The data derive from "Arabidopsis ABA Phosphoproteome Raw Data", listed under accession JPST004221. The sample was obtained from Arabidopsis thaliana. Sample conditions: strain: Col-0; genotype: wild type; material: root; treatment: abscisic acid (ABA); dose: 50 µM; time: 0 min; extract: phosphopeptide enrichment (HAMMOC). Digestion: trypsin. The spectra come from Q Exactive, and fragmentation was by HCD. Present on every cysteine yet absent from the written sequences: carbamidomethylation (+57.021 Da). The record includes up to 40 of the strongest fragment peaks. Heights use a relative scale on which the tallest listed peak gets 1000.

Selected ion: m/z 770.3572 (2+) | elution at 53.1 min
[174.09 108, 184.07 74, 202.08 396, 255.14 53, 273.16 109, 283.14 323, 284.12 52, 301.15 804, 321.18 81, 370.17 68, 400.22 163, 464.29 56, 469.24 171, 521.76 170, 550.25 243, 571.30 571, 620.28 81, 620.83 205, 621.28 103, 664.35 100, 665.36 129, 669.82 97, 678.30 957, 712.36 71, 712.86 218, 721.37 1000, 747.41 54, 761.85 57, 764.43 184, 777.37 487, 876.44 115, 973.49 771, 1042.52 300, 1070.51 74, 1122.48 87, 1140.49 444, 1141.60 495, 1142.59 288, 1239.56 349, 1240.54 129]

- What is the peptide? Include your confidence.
  NSVVS[Phospho]PVVGAGGDSSK (prob. 0.99)

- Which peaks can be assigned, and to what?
  a2+ 174.09 | b2-H2O+ 184.07 | b2+ 202.08 | a3+ 273.16 | b3-H2O+ 283.14 | b3-NH3+ 284.12 | b3+ 301.15 | y3+ 321.18 | b4+ 400.22 | b5-H3PO4+ 469.24 | y12-H3PO4++ 521.76 | y6+ 550.25 | y13-H3PO4++ 571.30 | y13++ 620.28 | y14-H3PO4++ 620.83 | y7+ 621.28 | y15-H3PO4++ 664.35 | b7-H3PO4+ 665.36 | y14++ 669.82 | y8+ 678.30 | parent-H3PO4++ 721.37 | b8-H3PO4+ 764.43 | y9+ 777.37 | y10+ 876.44 | y11+ 973.49 | y12-H3PO4+ 1042.52 | y12-H2O+ 1122.48 | y12+ 1140.49 | y13+ 1239.56